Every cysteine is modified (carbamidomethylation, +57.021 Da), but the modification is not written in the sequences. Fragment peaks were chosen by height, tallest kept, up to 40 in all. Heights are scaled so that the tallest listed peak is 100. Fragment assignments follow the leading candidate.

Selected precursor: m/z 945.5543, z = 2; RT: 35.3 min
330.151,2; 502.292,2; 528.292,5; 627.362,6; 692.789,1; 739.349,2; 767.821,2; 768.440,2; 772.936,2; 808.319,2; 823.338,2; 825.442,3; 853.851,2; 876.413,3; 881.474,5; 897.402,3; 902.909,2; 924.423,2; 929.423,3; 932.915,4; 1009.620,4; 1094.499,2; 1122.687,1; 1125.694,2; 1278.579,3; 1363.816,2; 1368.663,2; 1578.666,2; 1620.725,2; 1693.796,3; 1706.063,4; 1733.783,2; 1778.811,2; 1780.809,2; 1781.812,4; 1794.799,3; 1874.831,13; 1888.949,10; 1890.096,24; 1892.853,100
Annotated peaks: 528.292 [y4]; 627.362 [y5]; 1009.620 [y9]; 1122.687 [y10]; 881.474 [b8]; 1890.096 [p]
Proposed sequence: LQDTPVNIGVLIVPQQR (0.90)
Modifications: none; Theoretical neutral mass: 1889.0734 Da; Precursor error: +10.9 ppm; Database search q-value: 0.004; Precursor neutral mass: 1889.094 Da

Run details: Taxon: Phytophthora nicotianae. Recorded for this sample: material: zoospore flagella membrane fraction; time: zoospore stage; medium: V8 liquid medium, then 2% water agar for 7 days, zoospores released in water; extract: membrane-enriched (Mem-PER), SDS-PAGE gel band in-gel tryptic digest. For digestion, trypsin was used. Acquired on timsTOF Pro.